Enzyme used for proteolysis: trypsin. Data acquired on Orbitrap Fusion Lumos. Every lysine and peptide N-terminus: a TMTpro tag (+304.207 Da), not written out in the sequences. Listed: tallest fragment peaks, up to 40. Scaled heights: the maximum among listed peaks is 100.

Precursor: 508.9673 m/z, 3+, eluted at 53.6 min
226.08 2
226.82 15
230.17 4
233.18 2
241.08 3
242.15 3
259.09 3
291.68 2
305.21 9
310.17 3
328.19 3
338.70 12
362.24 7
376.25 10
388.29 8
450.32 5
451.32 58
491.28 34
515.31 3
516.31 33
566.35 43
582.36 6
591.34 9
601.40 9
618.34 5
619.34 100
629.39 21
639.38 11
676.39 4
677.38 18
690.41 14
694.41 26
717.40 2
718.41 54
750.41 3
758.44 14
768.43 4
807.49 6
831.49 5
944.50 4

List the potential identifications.
- ADQVLQDK - 0.99

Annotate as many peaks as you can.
{"242.15": "LQ internal", "305.21": "cleaved tag", "338.70": "y3-18(2+)", "376.25": "b1", "451.32": "y1", "491.28": "b2", "566.35": "y2", "591.34": "a3", "619.34": "b3", "676.39": "y3-18", "677.38": "y3-17", "690.41": "a4", "694.41": "y3", "718.41": "b4", "807.49": "y4", "831.49": "b5"}
Apparently also in the isolation window: GPGLEEGMK [z=3] - b3 516.31, y2 582.36, b4 629.39, y3 639.38, b5 758.44, y4 768.43, b7 944.50